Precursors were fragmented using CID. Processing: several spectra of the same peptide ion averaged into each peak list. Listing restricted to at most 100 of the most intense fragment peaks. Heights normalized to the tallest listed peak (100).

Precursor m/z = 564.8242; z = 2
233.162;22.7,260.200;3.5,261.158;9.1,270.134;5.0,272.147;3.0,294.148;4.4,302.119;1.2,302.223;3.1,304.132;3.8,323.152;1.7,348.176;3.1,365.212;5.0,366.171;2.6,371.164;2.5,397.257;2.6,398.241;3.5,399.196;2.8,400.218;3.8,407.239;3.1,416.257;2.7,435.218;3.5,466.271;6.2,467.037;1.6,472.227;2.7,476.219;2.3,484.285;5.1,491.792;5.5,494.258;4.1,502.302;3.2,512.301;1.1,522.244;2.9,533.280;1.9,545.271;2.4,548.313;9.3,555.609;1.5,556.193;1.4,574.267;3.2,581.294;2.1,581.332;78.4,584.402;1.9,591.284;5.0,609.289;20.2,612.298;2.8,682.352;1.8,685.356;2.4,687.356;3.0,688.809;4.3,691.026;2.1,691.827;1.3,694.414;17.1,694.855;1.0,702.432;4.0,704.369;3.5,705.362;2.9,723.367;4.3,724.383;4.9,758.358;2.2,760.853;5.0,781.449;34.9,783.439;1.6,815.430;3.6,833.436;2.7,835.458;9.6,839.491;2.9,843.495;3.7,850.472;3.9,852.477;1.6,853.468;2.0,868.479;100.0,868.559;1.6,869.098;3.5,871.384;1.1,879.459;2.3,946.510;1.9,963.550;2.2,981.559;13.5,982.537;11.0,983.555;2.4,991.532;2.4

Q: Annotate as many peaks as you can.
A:
mz,ion
233.162,a2
260.200,y2
261.158,b2
348.176,b3
397.257,y3
435.218,b4
466.271,y4-H2O
484.285,y4
548.313,b5
581.332,y5
694.414,y6
781.449,y7
850.472,y8-H2O
868.479,y8
963.550,y9-H2O
981.559,y9
982.537,b9
983.555,b9 isotope

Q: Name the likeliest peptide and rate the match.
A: {"FLSSLPSHLK": 0.99}